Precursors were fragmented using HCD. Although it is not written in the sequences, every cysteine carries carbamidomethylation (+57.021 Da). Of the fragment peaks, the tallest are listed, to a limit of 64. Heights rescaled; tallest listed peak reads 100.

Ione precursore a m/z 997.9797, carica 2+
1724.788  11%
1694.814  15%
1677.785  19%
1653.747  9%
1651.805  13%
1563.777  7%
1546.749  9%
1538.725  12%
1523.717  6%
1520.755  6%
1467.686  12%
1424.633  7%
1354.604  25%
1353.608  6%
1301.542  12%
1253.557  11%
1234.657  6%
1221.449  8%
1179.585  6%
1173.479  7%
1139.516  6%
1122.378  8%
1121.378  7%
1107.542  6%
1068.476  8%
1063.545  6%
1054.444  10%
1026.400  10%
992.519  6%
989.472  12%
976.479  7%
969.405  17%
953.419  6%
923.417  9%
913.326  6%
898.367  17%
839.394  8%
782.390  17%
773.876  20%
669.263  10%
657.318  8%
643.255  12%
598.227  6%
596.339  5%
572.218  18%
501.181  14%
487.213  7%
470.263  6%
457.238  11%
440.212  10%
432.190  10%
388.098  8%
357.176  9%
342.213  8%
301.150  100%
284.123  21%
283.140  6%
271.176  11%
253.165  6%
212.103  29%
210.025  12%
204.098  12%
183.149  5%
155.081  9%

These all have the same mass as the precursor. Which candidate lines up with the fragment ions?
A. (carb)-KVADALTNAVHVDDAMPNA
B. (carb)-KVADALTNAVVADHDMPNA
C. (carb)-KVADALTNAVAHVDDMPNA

Option: C; peptide: (carb)-KVADALTNAVAHVDDMPNA. The b and y ions that match come to 18 for A, 18 for B and 20 for C.

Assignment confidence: 0.99
Interpreted peaks: 204.098 [y2], 212.103 [internal PN], 253.165 [b2-H2O], 271.176 [b2], 283.140 [y3-H2O], 284.123 [y3-NH3], 301.150 [y3], 342.213 [b3], 357.176 [internal VADA], 432.190 [y4], 440.212 [b4-NH3], 457.238 [b4], 773.876 [b15-NH3^2+], 782.390 [b15^2+], 839.394 [b16-NH3^2+], 898.367 [y8], 969.405 [y9], 989.472 [prec-NH3^2+], 1068.476 [y10], 1139.516 [y11], 1234.657 [b12], 1253.557 [y12], 1354.604 [y13], 1467.686 [y14], 1538.725 [y15], 1546.749 [b15-NH3], 1563.777 [b15], 1653.747 [y16], 1677.785 [b16-NH3], 1694.814 [b16], 1724.788 [y17]